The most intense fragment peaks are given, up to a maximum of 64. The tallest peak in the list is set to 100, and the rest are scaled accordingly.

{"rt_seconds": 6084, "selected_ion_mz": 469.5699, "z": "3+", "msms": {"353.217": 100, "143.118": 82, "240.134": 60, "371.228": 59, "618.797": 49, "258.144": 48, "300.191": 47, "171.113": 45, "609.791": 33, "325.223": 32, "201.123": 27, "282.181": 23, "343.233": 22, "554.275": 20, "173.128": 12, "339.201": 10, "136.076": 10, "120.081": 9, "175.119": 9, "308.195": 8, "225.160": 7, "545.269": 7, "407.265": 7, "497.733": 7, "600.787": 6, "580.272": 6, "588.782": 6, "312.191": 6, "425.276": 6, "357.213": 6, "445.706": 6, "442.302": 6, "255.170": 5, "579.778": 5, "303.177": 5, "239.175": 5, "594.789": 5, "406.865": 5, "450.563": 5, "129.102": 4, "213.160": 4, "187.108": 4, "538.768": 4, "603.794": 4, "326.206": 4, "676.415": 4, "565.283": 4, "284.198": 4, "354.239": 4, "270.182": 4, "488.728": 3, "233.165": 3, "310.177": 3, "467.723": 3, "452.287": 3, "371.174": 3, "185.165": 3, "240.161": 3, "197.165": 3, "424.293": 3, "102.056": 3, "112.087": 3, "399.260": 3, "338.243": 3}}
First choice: no confident match

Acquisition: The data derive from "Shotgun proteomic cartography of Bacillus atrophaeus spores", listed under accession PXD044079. Organism(s): Bacillus atrophaeus ATCC 9372. The sample: strain: ATCC 9372; material: spores; extract: SDS-PAGE single band, trypsin digest. The digestion used trypsin. The data come from Q Exactive HF.